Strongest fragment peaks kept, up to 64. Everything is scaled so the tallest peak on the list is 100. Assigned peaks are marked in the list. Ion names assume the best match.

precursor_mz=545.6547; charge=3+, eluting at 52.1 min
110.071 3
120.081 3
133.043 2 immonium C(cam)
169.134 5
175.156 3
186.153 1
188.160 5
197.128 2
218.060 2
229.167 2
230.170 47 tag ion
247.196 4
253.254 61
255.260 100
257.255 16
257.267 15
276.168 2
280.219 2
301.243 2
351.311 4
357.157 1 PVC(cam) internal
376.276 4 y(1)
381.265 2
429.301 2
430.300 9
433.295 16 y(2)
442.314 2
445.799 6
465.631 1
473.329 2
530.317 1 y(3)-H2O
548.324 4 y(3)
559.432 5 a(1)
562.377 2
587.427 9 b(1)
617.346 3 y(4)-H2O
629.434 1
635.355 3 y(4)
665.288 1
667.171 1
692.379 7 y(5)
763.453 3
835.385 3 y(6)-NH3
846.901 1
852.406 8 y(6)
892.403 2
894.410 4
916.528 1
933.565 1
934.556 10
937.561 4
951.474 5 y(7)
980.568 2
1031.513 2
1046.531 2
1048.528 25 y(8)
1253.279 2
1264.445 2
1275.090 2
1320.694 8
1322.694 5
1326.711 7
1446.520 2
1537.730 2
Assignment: (tmt)-K(tmt)PVC(cam)GSDGK(tmt) (75%)
Neutral mass: 1633.942 Da

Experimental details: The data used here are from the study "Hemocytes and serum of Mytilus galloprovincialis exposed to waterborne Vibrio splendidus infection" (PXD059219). organism=Mytilus galloprovincialis. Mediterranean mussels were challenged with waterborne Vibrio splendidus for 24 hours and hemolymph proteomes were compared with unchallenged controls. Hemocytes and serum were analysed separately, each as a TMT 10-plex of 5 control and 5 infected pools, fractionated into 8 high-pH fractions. Recorded for this sample: run type: fraction series; material: hemocytes; tmt mix: 5 control and 5 Vibrio splendidus infected pools; fraction: high pH fraction 6. The digestion used trypsin. Instrument for these spectra: LTQ Orbitrap Elite.